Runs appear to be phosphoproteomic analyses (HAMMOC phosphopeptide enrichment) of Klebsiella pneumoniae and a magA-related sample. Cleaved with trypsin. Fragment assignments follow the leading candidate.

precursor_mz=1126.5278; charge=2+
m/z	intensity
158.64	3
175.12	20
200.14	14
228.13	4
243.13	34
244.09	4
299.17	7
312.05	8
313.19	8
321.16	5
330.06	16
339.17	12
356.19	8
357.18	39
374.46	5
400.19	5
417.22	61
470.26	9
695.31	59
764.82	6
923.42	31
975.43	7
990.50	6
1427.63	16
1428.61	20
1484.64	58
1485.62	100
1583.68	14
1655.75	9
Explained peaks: 175.12 (y1 +R); 417.22 (y3 +QN); 695.31 (y5 +YD); 923.42 (y7 +LD); 1427.63 (y11); 1484.64 (y12 +G); 1583.68 (y13 +V); 243.13 (b2 +LE); 357.18 (b3 +N); 470.26 (b4 +L); 400.19 (y3-NH3); 339.17 (b3-H2O); 200.14 (internal NL-CO); 228.13 (internal NL); 244.09 (internal EN); 299.17 (internal QAV); 313.19 (internal LQA); 356.19 (internal NLQ)
Best hit: LENLQAVGPEYDLDYDQNR
Estimated confidence: 99%
Other contenders: -
PTMs: none
Chemical formula: C97H146N26O36
Precursor error: +0.8 ppm
Share of listed intensity explained: 69%
Bonds covered: 10 of 18
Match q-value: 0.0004
Measured neutral mass: 2251.041 Da
Order not fixed by the main ion series: L1-E2, Q5-A6, P9-D12, L13-D14, Y15-D16, Q17-N18